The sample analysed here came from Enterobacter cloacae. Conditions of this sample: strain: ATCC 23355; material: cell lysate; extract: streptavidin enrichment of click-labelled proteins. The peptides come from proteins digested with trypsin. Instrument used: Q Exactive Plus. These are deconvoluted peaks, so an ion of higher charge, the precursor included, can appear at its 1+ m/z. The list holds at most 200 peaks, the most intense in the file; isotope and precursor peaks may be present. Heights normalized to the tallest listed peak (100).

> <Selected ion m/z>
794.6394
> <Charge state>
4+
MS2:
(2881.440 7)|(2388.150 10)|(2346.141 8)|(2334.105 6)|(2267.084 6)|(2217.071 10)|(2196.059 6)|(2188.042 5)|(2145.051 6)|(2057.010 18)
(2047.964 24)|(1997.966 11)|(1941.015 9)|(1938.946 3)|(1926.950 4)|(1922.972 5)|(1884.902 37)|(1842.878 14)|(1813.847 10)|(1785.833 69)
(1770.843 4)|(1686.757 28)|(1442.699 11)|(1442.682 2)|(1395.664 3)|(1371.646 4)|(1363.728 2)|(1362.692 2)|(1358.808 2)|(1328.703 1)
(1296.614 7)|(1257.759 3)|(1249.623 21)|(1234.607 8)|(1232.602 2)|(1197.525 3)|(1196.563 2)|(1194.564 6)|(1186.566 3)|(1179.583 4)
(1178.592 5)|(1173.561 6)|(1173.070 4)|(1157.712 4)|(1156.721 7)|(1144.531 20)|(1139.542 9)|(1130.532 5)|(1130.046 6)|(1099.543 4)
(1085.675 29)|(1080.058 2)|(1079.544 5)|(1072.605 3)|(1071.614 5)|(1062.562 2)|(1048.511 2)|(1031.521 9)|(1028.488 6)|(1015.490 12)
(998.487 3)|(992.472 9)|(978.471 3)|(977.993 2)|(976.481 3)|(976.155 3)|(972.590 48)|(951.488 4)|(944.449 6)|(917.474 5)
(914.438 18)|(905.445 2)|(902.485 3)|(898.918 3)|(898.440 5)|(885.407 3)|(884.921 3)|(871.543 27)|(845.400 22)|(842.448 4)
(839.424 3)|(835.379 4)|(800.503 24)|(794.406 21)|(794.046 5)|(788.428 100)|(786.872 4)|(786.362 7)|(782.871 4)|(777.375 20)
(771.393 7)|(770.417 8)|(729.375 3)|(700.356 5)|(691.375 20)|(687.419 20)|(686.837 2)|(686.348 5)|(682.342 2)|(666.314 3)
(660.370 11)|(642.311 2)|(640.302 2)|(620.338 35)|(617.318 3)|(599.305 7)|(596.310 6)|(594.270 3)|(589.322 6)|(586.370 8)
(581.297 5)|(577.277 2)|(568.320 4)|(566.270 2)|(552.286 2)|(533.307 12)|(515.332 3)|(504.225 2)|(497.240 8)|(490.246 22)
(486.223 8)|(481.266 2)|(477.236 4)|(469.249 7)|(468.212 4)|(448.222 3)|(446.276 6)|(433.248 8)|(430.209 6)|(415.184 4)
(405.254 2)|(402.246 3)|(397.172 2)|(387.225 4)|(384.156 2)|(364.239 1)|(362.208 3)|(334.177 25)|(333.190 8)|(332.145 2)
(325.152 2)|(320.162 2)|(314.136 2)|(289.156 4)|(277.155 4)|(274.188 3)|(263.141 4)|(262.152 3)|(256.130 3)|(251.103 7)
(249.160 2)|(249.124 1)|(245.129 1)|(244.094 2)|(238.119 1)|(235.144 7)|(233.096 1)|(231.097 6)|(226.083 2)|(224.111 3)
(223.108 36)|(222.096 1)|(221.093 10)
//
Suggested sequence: SYGK(carb)IHLFMGGVGNDGHIAFNEPASSLASR
Certainty: 0.85
Elemental formula: C139H211N41O43S
Monoisotopic mass: 3174.5305 Da
Error: -0.6 ppm
Intensity explained: 30%
Backbone bonds with an ion: 18 of 29
Protein's organism: Enterobacter cloacae
Residues whose order the peaks leave open: S1-Y2, G3-H6, F8-M9, G13-H17, S29-R30
Peak labels:
- a2, 223.108
- a2 isotope, 224.111
- b2-H2O, 233.096
- int. PAS-H2O, 238.119
- y2-NH3, 245.129
- b2, 251.103
- int. PAS, 256.130
- y2, 262.152
- y3, 333.190
- y4, 446.276
- y5, 533.307
- y6, 620.338
- y7, 691.375
- b6, 729.375
- y8-H2O, 770.417
- y8-NH3, 771.393
- y8, 788.428
- b7, 842.448
- y17-NH3^2, 884.921
- b17-NH3^2, 898.918
- y9, 917.474
- y21^2, 1028.488
- y10, 1031.521
- b21^2, 1130.046
- y11, 1178.592
- b22^2, 1194.564
- y12-NH3, 1232.602
- b11, 1234.607
- y12, 1249.623
- y13, 1362.692
- b17, 1813.847
- y18, 1842.878
- b18, 1926.950
- b19, 1997.966
- b20, 2145.051
- y23, 2334.105
- b22, 2388.150